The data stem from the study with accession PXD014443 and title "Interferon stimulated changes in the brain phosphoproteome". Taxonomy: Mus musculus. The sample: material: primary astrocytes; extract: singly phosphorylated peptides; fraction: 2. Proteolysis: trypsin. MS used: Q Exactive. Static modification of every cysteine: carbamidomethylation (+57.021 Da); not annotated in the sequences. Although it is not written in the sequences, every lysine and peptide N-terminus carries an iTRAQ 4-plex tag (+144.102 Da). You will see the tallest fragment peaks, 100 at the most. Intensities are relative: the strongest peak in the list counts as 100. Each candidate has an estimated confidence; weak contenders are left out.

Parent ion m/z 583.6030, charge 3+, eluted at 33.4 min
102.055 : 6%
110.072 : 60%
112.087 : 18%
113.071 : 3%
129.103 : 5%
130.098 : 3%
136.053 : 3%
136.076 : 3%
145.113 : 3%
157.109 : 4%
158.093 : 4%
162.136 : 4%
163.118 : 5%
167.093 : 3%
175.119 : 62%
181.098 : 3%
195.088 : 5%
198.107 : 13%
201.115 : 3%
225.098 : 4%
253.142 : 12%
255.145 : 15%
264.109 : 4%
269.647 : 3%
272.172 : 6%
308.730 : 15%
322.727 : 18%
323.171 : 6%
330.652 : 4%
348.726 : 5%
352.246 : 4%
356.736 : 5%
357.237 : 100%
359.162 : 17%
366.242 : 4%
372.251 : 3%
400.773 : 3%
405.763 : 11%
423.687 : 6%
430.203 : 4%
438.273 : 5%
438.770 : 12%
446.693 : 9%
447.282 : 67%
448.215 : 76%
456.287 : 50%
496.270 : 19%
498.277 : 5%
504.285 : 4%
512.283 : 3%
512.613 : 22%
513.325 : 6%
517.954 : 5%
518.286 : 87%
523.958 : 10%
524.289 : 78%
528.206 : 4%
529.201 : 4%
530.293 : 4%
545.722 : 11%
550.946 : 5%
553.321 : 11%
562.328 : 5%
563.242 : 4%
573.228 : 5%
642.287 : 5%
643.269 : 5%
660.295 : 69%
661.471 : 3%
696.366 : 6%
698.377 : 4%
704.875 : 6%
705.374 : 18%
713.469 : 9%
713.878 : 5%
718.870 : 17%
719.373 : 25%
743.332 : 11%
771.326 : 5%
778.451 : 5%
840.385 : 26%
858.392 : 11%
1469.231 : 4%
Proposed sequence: RAKS[+79.9663]PT[+79.9663]PDGSER (99%)
Formula: C60[13C]6H115N21[15N]2O28P2
Intensity explained: 39%
Cleavages seen: 6 of 11
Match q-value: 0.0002
Protein's organism: Mus musculus
Measured neutral mass: 1747.787 Da
Stretches of unproven order: R1-A2, S4-T6, G9-E11
Matched peaks: 102.055: Imm-E, 112.087: Imm-R-NH3, 157.109: y(1)-H2O, 158.093: y(1)-NH3, 175.119: y(1), 322.727: b(3)²⁺, 330.652: y(6)²⁺, 357.237: b(4)-H3PO4²⁺, 372.251: b(2), 405.763: b(5)-H3PO4²⁺, 430.203: y(4)-H2O, 448.215: y(4), 496.270: b(6)-H3PO4²⁺, 550.946: precursor-H3PO4³⁺, 563.242: y(5), 642.287: y(6)-H2O, 643.269: y(6)-NH3, 660.295: y(6), 713.469: b(4)-H3PO4, 743.332: y(7)-H3PO4, 840.385: y(8)-H3PO4